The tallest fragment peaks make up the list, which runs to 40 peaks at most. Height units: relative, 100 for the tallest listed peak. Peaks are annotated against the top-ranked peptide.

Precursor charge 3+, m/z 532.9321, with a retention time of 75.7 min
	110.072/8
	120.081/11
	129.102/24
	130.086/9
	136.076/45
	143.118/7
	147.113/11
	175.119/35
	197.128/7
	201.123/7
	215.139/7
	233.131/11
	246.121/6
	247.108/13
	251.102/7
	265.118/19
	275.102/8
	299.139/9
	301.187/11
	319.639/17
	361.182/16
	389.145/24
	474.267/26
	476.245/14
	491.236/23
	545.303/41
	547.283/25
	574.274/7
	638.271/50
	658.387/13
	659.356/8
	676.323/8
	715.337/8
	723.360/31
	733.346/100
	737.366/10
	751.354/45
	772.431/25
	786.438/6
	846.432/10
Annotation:
y1: 175.119
y4: 476.245
y5: 547.283
y6: 676.323
y7: 733.346
y8: 846.432
b4: 491.236
b4^2: 246.121
b5: 638.271
b5^2: 319.639
b6: 751.354
y7-18: 715.337
b5-64: 574.274
a6: 723.360
immonium Y: 136.076
Proposed peptide: RNYGM(ox)LIGEATAER
Assignment confidence: 0.99
Modified residues: oxidation on M5; Monoisotopic mass: 1595.7726 Da; Error: +1.2 ppm; Cleavages seen: 8 of 13
Probable co-eluting peptide: EYNLALGER, 2+, precursor 532.77. Ions: y3 361.182, y4 474.267, y5 545.303, y6 658.387, y7 772.431

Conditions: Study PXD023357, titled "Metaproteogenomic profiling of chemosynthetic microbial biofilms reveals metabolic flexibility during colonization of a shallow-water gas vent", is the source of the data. Sample details: organism: microbial mat metagenome (Epsilon- and Gammaproteobacteria); material: filamentous microbial biofilm; setting: shallow-water marine gas vent, about 3 m depth; extract: total protein, Laemmli buffer and urea, in-gel trypsin digest; method: label-free nanoLC-MS/MS, C18, Q Exactive HF, data-dependent acquisition. The enzyme used for digestion was trypsin.